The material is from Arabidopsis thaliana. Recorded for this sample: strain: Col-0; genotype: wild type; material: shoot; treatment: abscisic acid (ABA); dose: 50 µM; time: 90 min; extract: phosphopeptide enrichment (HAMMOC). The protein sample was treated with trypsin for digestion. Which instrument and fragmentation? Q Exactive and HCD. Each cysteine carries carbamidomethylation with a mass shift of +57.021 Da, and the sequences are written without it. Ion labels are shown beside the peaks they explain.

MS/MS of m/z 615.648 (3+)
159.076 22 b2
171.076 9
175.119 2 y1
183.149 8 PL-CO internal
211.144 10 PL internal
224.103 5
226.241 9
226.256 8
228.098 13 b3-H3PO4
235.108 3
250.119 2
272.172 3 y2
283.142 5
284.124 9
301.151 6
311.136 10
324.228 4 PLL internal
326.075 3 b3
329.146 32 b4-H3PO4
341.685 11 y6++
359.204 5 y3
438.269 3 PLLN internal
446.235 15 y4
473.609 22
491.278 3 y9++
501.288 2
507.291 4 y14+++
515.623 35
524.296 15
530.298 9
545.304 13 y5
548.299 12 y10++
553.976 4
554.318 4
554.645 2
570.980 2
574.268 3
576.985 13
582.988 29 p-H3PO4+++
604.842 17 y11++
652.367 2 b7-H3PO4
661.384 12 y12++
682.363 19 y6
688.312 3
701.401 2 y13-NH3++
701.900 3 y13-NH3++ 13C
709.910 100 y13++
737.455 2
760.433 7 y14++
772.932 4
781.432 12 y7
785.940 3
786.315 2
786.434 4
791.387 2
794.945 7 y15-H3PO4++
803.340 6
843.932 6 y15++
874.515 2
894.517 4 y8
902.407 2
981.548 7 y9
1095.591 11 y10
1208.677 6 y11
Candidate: SAS[Phospho]TPLLNSLVHVSSPR (high, 99%)
PTMs: phosphorylation on S3
Elemental formula: C76H130N23O28P
Share of listed intensity explained: 66%
Cleavages seen: 15 of 16
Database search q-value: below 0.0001
Neutral mass: 1843.922 Da